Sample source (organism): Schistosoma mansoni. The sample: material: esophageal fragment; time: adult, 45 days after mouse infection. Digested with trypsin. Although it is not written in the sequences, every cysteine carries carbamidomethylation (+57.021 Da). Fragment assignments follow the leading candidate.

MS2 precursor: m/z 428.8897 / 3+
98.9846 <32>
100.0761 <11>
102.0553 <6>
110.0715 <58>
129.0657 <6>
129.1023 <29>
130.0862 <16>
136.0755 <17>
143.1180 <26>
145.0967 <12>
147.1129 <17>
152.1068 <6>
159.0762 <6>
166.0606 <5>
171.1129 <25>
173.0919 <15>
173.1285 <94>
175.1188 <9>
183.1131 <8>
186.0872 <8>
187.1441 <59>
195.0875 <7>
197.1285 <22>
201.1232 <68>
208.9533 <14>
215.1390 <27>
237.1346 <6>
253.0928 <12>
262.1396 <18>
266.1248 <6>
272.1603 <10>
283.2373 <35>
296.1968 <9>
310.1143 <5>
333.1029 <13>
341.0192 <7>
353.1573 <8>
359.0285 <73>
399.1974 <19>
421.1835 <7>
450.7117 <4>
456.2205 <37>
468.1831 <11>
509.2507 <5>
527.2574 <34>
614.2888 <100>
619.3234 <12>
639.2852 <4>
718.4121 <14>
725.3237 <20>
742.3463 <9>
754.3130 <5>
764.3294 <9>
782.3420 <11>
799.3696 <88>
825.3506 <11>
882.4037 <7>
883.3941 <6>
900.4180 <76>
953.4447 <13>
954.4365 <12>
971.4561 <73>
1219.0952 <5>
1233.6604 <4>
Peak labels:
m/z 147.11: y1 +K
m/z 262.14: y2 +D
m/z 399.20: y3 +H
m/z 456.22: y4 +G
m/z 527.26: y5 +A
m/z 614.29: y6 +S
m/z 742.35: y7 +Q
m/z 799.37: y8 +G
m/z 900.42: y9 +T
m/z 450.71: y9(2+)
m/z 971.46: y10 +A
m/z 215.14: b2 +IT
m/z 129.10: y1-H2O
m/z 130.09: y1-NH3
m/z 509.25: y5-H2O
m/z 725.32: y7-NH3
m/z 782.34: y8-NH3
m/z 882.40: y9-H2O
m/z 883.39: y9-NH3
m/z 953.44: y10-H2O
m/z 954.44: y10-NH3
m/z 197.13: b2-H2O
m/z 296.20: b3-H2O
m/z 187.14: a2
m/z 129.07: internal AG
m/z 143.12: internal VA-CO
m/z 145.10: internal AT-CO
m/z 159.08: internal TG
m/z 171.11: internal VA
m/z 173.09: internal AT
m/z 173.13: internal TV-CO
m/z 183.11: internal TV-H2O
m/z 186.09: internal GQ
m/z 195.09: internal GH
m/z 201.12: internal TV
m/z 253.09: internal HD
m/z 266.12: internal AGH
m/z 272.16: internal TVA
m/z 310.11: internal GHD
m/z 353.16: internal SAGH
m/z 110.07: imm. H
Putative IDs: {"ITVATGQSAGHDK": "99%"}
Modifications: none; Monoisotopic mass: 1283.6470 Da; Explained intensity: 77%; Backbone bonds with an ion: 11 of 12; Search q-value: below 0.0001; Order not shown by the fragments: I1-T2